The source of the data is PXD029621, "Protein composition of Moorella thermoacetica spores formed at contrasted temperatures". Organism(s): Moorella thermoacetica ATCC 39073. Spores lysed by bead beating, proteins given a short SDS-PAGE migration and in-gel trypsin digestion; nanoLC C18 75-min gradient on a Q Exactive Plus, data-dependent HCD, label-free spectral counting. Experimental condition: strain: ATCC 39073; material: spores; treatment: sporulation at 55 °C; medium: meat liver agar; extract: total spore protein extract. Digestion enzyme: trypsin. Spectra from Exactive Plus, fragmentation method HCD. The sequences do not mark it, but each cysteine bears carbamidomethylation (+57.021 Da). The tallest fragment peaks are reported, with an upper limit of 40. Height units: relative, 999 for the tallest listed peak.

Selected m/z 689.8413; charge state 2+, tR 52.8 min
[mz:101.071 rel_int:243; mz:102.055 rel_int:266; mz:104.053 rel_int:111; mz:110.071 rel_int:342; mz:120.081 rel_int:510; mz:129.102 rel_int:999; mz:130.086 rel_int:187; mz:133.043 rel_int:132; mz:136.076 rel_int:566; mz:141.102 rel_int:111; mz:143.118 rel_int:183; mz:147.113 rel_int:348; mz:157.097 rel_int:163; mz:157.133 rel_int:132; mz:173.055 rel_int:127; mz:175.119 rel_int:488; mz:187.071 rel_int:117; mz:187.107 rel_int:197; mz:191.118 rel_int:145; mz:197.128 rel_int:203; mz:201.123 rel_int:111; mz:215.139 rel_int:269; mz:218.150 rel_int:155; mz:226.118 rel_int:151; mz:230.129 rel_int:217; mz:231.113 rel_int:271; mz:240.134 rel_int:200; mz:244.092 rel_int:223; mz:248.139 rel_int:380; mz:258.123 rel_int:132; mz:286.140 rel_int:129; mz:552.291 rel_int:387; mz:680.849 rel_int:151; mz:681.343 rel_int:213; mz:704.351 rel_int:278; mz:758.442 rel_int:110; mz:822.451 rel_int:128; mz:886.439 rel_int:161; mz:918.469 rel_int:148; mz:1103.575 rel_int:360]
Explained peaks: 120.081 -> F immonium; 175.119 -> y1+; 102.055 -> E immonium; 101.071 -> Q immonium; 680.849 -> parent-H2O++; 918.469 -> y7+; 191.118 -> a2+; 133.043 -> C(cam) immonium; 758.442 -> y6+
Match: AFNQCLEIIDR [90%]
Modifications: only the fixed ones; Calculated monoisotopic mass: 1377.6711 Da; Error: -2.2 ppm; Explained intensity: 22%; Bond coverage: 3 of 10; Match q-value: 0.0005; Precursor neutral mass: 1377.668 Da